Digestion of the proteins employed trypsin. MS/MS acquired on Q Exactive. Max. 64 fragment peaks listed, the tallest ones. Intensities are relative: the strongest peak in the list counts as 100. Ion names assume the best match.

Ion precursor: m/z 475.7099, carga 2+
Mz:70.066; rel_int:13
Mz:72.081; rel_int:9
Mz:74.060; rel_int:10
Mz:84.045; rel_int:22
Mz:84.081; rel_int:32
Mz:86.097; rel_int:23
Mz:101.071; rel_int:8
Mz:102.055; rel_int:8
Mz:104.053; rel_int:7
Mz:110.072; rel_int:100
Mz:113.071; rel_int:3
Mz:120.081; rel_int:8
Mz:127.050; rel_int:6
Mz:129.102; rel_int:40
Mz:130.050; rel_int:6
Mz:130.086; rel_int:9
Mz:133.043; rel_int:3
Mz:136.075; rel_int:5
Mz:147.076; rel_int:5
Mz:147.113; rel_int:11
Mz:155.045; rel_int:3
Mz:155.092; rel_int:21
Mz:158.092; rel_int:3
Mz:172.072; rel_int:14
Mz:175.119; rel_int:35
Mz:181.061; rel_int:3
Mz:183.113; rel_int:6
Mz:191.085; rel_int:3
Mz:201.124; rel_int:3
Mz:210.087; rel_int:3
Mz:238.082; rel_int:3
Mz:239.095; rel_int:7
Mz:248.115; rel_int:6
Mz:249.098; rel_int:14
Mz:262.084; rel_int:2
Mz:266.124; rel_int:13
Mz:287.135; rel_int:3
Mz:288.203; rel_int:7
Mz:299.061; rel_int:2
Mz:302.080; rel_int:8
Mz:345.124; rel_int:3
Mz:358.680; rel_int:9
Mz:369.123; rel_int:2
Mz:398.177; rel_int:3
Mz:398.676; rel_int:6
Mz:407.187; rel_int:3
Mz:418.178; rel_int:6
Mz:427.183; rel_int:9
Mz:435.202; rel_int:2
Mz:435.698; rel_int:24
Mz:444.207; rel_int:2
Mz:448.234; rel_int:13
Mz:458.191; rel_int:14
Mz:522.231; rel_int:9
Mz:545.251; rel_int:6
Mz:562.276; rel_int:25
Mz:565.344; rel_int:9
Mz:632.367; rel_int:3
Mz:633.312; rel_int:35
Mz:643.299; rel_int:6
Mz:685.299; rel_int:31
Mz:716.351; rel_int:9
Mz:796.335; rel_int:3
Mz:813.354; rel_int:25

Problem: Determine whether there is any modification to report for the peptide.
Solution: The answer is no.

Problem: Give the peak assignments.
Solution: 110.072 (immonium H), 175.119 (y1), 685.299 (y5), 813.354 (y6), 84.045 (immonium E-H2O), 249.098 (b2-NH3), 266.124 (b2), 522.231 (y4), 101.071 (immonium Q), 102.055 (immonium E), 104.053 (immonium M), 248.115 (b2-H2O), 418.178 (y3-NH3), 136.075 (immonium Y), 158.092 (y1-NH3), 398.177 (y6-H2O²⁺), 796.335 (y6-NH3), 287.135 (y2-NH3), 435.202 (y3)

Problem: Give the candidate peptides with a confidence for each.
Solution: HQYSMER
Certainty: 99%